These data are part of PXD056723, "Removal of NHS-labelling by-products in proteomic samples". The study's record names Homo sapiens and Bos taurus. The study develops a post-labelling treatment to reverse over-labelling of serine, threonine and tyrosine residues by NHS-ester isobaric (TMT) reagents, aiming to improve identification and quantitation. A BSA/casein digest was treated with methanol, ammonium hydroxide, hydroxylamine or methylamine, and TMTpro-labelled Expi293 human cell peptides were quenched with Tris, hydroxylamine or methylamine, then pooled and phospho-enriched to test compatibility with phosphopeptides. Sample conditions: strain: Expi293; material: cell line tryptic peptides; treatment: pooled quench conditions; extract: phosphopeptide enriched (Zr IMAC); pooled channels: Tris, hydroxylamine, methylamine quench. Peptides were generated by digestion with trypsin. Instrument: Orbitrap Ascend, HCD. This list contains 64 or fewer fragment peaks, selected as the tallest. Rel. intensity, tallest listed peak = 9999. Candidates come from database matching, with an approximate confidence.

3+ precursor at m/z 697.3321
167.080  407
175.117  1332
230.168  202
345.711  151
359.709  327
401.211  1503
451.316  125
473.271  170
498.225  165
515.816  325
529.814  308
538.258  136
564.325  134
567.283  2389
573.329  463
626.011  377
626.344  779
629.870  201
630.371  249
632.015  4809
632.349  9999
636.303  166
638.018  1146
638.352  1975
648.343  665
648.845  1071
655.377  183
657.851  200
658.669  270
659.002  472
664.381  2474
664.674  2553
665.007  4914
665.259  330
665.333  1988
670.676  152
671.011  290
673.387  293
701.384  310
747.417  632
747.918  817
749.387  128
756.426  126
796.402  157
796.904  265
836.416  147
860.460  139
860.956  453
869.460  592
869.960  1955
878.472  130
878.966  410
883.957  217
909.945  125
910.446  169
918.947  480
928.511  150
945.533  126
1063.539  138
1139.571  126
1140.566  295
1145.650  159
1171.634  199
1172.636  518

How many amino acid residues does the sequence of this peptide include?
Residues: 16.

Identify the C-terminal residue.
Arginine, written R.

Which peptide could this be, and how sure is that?
(tmtpro)-ARGEIGGLSLS(ph)PS(ph)PER (near certain)

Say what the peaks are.
m/z 175.117: y1
m/z 359.709: b4++
m/z 401.211: y3
m/z 473.271: b7++
m/z 529.814: b8++
m/z 564.325: b9-H2O++
m/z 567.283: y5-H3PO4
m/z 573.329: b9++
m/z 629.870: b10++
m/z 630.371: b10++ iso1
m/z 664.381: b11-H3PO4++
m/z 664.674: precursor-H3PO4+++
m/z 665.007: precursor-H3PO4+++ iso1
m/z 665.259: y5
m/z 701.384: b4-NH3
m/z 796.402: b13-H3PO4++
m/z 796.904: b13-H3PO4++ iso1
m/z 928.511: b7-NH3
m/z 945.533: b7
m/z 1145.650: b9

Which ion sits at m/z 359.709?
The peak at m/z 359.709 comes from b4++, that is, the first 4 residues (ARGE), charge 2+.

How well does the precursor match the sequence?
Since the calculated m/z is 697.3383, the error works out to -8.9 ppm.

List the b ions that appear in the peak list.
b4, b7, b8, b9 and b10.

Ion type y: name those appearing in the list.
y1, y3 and y5.